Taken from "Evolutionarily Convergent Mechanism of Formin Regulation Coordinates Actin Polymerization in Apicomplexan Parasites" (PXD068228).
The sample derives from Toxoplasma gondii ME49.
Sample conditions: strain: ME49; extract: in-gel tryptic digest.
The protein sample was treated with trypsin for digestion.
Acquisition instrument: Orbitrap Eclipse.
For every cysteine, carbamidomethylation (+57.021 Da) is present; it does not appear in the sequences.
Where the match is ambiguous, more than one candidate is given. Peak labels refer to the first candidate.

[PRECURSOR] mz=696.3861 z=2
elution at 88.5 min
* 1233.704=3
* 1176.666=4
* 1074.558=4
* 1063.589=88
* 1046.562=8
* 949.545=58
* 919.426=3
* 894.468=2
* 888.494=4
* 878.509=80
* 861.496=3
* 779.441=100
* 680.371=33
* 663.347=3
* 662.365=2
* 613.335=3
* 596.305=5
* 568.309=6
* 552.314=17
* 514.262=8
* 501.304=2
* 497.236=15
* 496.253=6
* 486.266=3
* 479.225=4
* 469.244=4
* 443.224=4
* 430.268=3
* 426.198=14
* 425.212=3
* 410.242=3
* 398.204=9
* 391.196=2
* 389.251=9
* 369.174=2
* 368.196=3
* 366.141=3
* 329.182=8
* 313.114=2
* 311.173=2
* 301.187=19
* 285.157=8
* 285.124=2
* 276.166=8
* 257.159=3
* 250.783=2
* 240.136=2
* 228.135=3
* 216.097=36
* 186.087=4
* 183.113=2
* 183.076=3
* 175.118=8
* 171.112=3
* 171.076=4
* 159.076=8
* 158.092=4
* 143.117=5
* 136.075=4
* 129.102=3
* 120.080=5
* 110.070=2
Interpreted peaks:
175.118 → y1
276.166 → y2
389.251 → y3
552.314 → y4
680.371 → y5
779.441 → y6
878.509 → y7
949.545 → y8
1063.589 → y9
1176.666 → y10
1233.704 → y11
159.076 → b2
216.097 → b3
329.182 → b4
443.224 → b5
514.262 → b6
613.335 → b7
158.092 → y1-NH3
662.365 → y5-H2O
663.347 → y5-NH3
1046.562 → y9-NH3
311.173 → b4-H2O
425.212 → b5-H2O
426.198 → b5-NH3
496.253 → b6-H2O
497.236 → b6-NH3
596.305 → b7-NH3
301.187 → a4
486.266 → a6
143.117 → internal GL-CO
171.112 → internal GL
186.087 → internal NA
228.135 → internal LN
285.157 → internal GLN
391.196 → internal VQY
136.075 → Imm-Y
Candidate peptides:
- TGGLNAVVQYLTR (prob. 99%)
Calculated monoisotopic mass: 1390.7569 Da; Intensity explained: 88%; Source protein: Anonymous antigen-1, putative (TGME49_312630, S8ERI9); Residues whose order the peaks leave open: T1-G2